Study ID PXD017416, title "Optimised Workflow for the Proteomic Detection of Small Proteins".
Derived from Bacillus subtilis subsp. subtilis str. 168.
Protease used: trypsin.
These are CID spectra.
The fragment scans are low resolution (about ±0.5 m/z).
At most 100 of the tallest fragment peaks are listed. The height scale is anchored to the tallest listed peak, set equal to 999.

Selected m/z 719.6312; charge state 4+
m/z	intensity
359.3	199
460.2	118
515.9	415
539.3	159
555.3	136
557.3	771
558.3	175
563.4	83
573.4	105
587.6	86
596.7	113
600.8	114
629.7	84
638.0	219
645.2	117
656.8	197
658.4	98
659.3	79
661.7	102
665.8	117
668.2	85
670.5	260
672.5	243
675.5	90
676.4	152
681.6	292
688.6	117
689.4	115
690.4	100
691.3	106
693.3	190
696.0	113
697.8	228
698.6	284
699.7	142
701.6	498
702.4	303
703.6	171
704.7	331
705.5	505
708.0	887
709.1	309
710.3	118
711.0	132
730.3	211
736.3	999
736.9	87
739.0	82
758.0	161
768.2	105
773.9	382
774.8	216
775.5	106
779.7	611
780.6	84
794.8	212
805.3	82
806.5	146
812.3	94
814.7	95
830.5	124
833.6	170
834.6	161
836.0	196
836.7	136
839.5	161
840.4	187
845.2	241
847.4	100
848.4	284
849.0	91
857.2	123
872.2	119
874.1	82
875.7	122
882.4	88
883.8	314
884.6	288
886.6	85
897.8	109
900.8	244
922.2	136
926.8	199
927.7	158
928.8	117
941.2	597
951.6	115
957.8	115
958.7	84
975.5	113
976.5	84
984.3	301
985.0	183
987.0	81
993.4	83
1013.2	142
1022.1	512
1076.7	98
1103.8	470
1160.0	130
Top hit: [Carbamidomethyl]-RITAPHTPVPFSPVLEDQYLPTPDK
Conf.: 65%
Competing matches: RITAPH[Carbamidomethyl]TPVPFSPVLEDQYLPTPDK (confidence 5%)
Neutral mass: 2874.496 Da
Assigned peaks, taking the likeliest candidate:
  359.3 y3
  460.2 y4
  515.9 b9 2+
  557.3 y5
  558.3 y5 iso1
  638.0 b11 2+
  670.5 y6
  681.6 b12 2+
  736.3 b19 3+
  758.0 y13 2+
  773.9 b20 3+
  779.7 b14 2+
  833.6 y7
  836.0 b15 2+
  1103.8 b19 2+